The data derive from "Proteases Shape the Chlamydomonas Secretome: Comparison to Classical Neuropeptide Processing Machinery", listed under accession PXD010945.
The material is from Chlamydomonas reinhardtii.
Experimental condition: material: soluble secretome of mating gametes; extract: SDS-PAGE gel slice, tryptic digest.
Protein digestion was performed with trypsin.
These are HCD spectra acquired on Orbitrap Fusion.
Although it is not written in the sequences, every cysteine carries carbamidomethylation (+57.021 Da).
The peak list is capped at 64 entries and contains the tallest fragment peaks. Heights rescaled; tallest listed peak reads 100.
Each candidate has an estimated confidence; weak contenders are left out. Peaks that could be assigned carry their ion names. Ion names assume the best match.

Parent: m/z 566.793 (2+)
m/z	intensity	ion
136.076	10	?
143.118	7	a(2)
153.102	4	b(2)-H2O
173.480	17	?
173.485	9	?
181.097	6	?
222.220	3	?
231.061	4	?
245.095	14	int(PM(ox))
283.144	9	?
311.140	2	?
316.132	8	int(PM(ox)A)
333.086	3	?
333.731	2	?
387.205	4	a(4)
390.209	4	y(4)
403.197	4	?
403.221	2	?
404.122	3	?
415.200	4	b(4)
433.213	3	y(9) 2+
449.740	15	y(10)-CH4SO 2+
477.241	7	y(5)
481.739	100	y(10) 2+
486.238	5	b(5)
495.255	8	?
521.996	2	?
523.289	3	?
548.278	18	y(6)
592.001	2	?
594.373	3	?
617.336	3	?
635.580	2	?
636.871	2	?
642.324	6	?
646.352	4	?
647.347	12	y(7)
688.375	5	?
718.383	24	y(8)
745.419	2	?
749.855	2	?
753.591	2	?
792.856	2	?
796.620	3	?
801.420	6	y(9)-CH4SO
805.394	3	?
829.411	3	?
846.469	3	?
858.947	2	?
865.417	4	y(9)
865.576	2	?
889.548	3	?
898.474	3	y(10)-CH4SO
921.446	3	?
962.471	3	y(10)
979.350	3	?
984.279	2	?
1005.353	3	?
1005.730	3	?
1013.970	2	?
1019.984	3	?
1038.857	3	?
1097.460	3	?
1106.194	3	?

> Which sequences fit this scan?
GLPM(ox)AVASGGTR
Confidence: almost certain
Other possibilities: nothing close

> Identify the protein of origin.
Uncharacterized protein (CHLRE_05g236150v5, A8J8D4), residues 138 to 149.

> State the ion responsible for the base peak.
Identity of m/z 481.739: y(10) 2+ - the last 10 residues (PMAVASGGTR), charge 2+.